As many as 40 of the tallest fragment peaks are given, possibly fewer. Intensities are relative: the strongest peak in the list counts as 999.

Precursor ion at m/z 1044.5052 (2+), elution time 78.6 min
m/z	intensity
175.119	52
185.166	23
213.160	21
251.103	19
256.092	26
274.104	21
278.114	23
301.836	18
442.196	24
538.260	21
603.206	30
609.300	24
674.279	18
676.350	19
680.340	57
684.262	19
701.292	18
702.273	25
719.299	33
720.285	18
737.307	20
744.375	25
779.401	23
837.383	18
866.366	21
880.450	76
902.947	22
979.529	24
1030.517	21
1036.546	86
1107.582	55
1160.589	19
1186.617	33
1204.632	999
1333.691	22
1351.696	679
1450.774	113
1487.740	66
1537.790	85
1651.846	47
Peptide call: GTDYNSVFPAGVTVAATFDR (confident)
Mods: none; Chemical formula: C93H138N24O31; Error: -0.1 ppm; Cleavages seen: 15 of 19; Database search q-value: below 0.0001; Measured neutral mass: 2086.996 Da
Peak identities: 175.119 y1+, 538.260 y4+, 609.300 y5+, 680.340 y6+, 779.401 y7+, 880.450 y8+, 979.529 y9+, 1036.546 y10+, 1107.582 y11+, 1204.632 y12+, 1351.696 y13+, 676.350 y13++, 1450.774 y14+, 1537.790 y15+, 1651.846 y16+, 274.104 b3+, 737.307 b7+, 1186.617 y12-H2O+, 1333.691 y13-H2O+, 256.092 b3-H2O+, 719.299 b7-H2O+, 720.285 b7-NH3+, 866.366 b8-H2O+, 278.114 int. YN

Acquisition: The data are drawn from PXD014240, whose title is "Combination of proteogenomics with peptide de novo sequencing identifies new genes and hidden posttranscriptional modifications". The origin of the sample is Sordaria macrospora. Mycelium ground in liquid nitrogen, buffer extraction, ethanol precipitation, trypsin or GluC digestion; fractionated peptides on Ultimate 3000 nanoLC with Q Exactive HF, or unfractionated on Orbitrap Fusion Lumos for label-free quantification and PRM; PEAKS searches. Sample details: strain: R19027 (wild type); genotype: wild type; genome: PRJNA391581; material: mycelium; time: 7 days; medium: BMM liquid medium; method: trypsin digestion, pH 8. The protein sample was treated with trypsin for digestion.